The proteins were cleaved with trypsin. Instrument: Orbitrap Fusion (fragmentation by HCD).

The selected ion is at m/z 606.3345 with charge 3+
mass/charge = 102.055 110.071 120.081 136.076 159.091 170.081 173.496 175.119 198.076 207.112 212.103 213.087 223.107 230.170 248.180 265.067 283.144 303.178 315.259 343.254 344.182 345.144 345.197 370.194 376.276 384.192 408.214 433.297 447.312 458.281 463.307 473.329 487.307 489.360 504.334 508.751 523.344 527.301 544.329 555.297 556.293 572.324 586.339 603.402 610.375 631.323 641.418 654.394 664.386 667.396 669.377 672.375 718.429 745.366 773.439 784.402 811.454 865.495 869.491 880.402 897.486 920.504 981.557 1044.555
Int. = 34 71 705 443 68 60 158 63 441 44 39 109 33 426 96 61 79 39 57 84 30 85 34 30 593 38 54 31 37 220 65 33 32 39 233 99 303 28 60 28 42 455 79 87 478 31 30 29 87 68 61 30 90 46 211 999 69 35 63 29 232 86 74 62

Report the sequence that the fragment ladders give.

Taking the precursor at m/z 606.3345 with its charge of 3+, we get a neutral mass of 1815.982 Da.

y series, read from the C-terminus, beginning at water plus a proton (19.018):
y1 376.276: +357.258 = K(+229.16)
y2 523.344: +147.068 = F
y3 610.375: +87.031 = S
y4 773.439: +163.064 = Y
y5 920.504: +147.065 = F
From the final y ion to the whole peptide (MH+): 896.48 = residues not identified by this step

b series | from N-terminus | start H+ (1.007):
b1 343.254: +342.247 = L/I with the terminal +229.16
b2 458.281: +115.027 = D
b3 572.324: +114.043 = N
b4 669.377: +97.053 = P
b5 784.402: +115.025 = D
b6 897.486: +113.084 = L/I
b7 1044.555: +147.069 = F

Peptide: (+229.16)-IDNPDIFYSFK(+229.16) | calculated mass: 1815.981 Da. The ladders do not distinguish L from I.

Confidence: 0.99
Peak identities:
| m/z | ion |
|---|---|
| 120.08 | imm. F |
| 136.08 | imm. Y |
| 212.10 | internal NP |
| 213.09 | internal PD |
| 230.17 | tag ion |
| 315.26 | a_1 |
| 343.25 | b_1 |
| 376.28 | y_1 |
| 458.28 | b_2 |
| 523.34 | y_2 |
| 544.33 | a_3 |
| 555.30 | b_3-NH3 |
| 572.32 | b_3 |
| 610.38 | y_3 |
| 669.38 | b_4 |
| 773.44 | y_4 |
| 784.40 | b_5 |
| 869.49 | a_6 |
| 897.49 | b_6 |
| 920.50 | y_5 |
| 1044.56 | b_7 |